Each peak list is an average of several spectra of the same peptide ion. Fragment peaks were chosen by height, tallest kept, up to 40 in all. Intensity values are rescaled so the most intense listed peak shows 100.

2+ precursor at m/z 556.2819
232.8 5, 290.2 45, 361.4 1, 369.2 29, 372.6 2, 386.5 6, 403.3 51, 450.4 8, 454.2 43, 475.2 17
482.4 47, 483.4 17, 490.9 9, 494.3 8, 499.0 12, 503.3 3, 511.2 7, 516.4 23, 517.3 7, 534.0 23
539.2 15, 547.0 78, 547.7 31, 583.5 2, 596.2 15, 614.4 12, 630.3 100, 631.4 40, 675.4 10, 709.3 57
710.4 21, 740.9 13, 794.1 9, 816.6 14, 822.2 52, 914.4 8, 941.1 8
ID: C[Pyro-carbamidomethyl]PQINLIDR 99%
Modifications: cyclised carbamidomethylation on C1
Protein match: Uncharacterized protein YbiB (ybiB, P30177)
Order not fixed by the main ion series: C1-Q3, D8-R9
Peak identities:
232.8 5 n/a, 290.2 45 y2, 361.4 1 n/a, 369.2 29 b3, 372.6 2 y6^2+, 386.5 6 n/a, 403.3 51 y3, 450.4 8 n/a, 454.2 43 n/a, 475.2 17 n/a
482.4 47 b4, 483.4 17 b4 13C, 490.9 9 n/a, 494.3 8 n/a, 499.0 12 n/a, 503.3 3 n/a, 511.2 7 n/a, 516.4 23 y4, 517.3 7 y4 13C, 534.0 23 n/a
539.2 15 n/a, 547.0 78 p-H2O^2+, 547.7 31 n/a, 583.5 2 n/a, 596.2 15 b5, 614.4 12 n/a, 630.3 100 y5, 631.4 40 y5 13C, 675.4 10 n/a, 709.3 57 b6
710.4 21 b6 13C, 740.9 13 n/a, 794.1 9 n/a, 816.6 14 n/a, 822.2 52 n/a, 914.4 8 n/a, 941.1 8 n/a

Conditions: The material is from Escherichia coli. For these spectra the fragmentation method was CID. The fragment scans are low resolution (about ±0.5 m/z).